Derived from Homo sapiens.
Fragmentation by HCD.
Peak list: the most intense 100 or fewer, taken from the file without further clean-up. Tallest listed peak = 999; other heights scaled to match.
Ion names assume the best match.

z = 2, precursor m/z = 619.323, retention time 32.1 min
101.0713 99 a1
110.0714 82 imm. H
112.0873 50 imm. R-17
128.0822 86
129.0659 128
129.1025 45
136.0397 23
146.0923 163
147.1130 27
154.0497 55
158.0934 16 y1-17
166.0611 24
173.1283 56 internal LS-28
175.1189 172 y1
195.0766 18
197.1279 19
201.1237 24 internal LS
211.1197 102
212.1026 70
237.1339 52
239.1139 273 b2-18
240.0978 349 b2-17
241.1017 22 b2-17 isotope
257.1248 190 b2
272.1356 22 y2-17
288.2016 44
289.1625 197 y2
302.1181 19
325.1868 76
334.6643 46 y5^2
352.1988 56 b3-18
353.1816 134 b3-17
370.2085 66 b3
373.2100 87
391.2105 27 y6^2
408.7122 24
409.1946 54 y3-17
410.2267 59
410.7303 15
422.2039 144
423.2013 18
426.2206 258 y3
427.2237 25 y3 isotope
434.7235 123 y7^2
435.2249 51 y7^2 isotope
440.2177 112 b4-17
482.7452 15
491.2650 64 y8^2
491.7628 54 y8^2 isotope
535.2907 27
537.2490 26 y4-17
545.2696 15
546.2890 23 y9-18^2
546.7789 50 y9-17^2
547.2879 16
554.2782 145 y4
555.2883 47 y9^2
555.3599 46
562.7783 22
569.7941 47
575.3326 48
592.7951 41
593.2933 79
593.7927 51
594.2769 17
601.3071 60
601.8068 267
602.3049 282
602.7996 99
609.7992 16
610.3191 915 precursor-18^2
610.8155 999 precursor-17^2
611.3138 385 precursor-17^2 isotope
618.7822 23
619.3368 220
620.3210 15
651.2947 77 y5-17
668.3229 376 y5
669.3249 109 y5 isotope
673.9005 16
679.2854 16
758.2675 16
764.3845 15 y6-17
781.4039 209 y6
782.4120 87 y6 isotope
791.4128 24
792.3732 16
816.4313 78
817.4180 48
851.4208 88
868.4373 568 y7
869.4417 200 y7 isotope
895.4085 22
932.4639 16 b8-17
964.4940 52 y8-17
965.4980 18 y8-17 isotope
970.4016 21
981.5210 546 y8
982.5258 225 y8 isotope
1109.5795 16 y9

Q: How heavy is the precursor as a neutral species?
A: 1236.631 Da, calculated as (m/z − 1.00728) × 2.

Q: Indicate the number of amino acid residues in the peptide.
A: The peptide is 10 residues long.

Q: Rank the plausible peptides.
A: QQLSLNQHNR
ID confidence: 99%

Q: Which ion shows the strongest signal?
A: The peak at m/z 610.8155 is precursor-17^2: the whole peptide after loss of ammonia.

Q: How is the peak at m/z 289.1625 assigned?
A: Assignment for m/z 289.1625: y2, i.e. the last 2 residues (NR), charge 1+.